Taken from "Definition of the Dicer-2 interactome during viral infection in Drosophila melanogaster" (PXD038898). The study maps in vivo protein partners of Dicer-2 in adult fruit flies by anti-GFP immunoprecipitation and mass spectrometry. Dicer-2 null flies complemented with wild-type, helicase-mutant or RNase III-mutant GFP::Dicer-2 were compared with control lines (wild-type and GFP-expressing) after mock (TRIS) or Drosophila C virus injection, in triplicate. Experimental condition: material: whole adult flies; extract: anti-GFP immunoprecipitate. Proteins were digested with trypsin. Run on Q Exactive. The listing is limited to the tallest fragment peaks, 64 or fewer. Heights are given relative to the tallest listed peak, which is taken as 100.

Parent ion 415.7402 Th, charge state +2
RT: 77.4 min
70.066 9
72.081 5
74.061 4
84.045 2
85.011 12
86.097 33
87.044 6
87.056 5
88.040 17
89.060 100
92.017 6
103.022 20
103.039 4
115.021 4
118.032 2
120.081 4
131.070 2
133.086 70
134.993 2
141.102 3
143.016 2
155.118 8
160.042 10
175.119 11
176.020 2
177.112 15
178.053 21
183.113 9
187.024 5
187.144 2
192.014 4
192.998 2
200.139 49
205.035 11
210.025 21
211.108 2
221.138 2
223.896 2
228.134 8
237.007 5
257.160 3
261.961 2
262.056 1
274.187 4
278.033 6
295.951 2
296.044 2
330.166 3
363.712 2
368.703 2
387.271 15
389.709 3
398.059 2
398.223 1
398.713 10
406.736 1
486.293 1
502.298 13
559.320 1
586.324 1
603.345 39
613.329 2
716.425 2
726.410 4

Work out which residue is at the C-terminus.
It is arginine (R).

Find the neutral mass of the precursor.
(m/z − 1.00728) × 2 = 829.466 Da.

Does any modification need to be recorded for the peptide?
Nope.

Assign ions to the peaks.
200.139 → a2
603.345 → y5
86.097 → imm. L/I
88.040 → imm. D
387.271 → y3
502.298 → y4
175.119 → y1
228.134 → b2
72.081 → imm. V
87.056 → a1
74.061 → imm. T
274.187 → y2
257.160 → y2-NH3
330.166 → int. LTD
211.108 → b2-NH3
716.425 → y6
586.324 → y5-NH3
406.736 → prec-H2O²⁺

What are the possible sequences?
NLTDLVR (very strong, 99%)

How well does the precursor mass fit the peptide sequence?
Calculated m/z 415.7402 implies an error of +0.1 ppm.

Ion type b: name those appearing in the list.
b2.